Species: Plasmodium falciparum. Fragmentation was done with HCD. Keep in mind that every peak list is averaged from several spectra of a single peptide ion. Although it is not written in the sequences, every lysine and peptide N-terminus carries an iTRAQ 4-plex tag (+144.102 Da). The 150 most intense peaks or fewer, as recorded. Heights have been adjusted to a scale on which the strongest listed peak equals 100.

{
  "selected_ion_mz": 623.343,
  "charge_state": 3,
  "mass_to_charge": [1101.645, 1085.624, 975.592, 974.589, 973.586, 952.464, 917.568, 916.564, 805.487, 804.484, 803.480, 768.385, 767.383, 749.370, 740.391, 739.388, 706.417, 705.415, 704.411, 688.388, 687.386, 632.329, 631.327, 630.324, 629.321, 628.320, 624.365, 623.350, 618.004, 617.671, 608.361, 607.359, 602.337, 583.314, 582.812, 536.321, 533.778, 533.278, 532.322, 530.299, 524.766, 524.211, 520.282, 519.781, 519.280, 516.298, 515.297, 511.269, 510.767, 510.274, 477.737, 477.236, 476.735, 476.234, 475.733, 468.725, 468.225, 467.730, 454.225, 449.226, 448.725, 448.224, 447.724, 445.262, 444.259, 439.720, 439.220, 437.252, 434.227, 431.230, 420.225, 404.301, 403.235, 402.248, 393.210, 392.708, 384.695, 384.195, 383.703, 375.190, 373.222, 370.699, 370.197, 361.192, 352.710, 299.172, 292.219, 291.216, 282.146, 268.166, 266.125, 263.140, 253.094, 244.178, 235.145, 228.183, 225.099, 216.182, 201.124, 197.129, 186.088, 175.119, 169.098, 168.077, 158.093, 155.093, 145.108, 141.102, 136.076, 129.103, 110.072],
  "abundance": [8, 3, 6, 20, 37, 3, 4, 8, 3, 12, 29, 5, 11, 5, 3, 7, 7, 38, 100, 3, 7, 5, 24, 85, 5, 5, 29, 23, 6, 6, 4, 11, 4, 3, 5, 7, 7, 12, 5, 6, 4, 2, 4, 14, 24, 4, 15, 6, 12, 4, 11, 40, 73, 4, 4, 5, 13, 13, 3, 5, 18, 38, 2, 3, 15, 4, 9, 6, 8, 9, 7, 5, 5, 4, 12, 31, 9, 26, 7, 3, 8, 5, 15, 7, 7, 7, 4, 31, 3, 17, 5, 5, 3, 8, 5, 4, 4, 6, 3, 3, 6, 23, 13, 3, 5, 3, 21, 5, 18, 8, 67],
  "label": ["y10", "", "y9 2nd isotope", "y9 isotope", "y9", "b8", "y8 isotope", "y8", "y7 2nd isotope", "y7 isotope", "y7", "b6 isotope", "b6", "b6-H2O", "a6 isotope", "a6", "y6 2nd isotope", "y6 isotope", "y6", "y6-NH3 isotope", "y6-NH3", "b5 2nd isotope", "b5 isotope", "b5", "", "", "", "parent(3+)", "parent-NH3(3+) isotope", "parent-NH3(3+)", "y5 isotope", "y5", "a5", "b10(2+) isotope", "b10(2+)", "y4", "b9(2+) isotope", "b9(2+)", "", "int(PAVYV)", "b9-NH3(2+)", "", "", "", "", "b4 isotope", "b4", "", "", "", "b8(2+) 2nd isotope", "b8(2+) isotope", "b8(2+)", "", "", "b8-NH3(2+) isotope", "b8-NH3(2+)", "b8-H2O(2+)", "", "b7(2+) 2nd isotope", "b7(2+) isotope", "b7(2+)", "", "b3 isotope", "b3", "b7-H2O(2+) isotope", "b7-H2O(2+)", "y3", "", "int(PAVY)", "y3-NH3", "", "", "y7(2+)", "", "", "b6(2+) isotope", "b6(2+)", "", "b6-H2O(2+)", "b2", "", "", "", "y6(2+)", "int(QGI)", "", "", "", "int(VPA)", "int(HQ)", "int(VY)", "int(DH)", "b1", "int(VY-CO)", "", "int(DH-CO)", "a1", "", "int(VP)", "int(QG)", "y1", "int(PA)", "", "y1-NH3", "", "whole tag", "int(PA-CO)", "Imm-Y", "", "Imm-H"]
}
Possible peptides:
1) VEAADHQGIVPAVYVR, 0.99
Modified residues: only the fixed ones; Elemental formula: C81[13C]3H134N23[15N]O24; Matched intensity: 80%; Order taken from the database: Y14-V15